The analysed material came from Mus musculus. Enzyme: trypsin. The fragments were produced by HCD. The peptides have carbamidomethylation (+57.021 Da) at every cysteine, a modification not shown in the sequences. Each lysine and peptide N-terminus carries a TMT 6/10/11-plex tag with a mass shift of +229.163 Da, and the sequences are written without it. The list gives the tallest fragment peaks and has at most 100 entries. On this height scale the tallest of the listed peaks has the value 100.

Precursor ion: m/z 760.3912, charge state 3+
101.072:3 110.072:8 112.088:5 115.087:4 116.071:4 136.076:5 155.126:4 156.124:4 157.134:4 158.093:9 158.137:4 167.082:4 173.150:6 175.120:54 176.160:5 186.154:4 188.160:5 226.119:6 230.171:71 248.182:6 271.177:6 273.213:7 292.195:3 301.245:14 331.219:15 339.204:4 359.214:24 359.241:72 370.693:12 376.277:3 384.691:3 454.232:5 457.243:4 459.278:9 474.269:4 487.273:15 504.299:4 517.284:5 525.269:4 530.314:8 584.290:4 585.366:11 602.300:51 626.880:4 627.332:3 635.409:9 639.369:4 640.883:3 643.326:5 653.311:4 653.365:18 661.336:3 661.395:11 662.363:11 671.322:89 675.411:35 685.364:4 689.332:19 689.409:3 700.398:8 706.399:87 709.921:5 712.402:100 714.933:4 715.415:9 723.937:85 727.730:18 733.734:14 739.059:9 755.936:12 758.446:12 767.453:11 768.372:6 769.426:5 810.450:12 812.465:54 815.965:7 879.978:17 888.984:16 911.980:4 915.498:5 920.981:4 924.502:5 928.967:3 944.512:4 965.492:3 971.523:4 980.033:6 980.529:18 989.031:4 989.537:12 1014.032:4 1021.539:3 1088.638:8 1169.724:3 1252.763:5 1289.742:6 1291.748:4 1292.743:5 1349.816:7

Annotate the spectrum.
671.322,b4-H3PO4
723.937,y12-CH4SO++
359.241,y3
230.171,cleaved tag
812.465,y8
175.120,y1
602.300,b3
359.214,b1
727.730,parent-H3PO4+++
331.219,a1
487.273,b2
755.936,y12++
585.366,y9++
715.415,y7
459.278,a2
158.093,y1-NH3
739.059,parent-CH4SO+++
1349.816,y11-CH4SO
271.177,y2-NH3
768.372,b5-H3PO4
226.119,internal-PGA
454.232,internal-PGALD
112.088,R-NH3 immonium
1252.763,y10-CH4SO
525.269,internal-PGALDA
685.364,b8-H3PO4++
584.290,b3-H2O
911.980,b13-H3PO4++
457.243,y4-NH3
339.204,internal-PGAL
474.269,y4
1169.724,y9
101.072,Q immonium

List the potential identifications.
EQDS(+79.97)PPM(+15.99)KPGALDAIR [99%]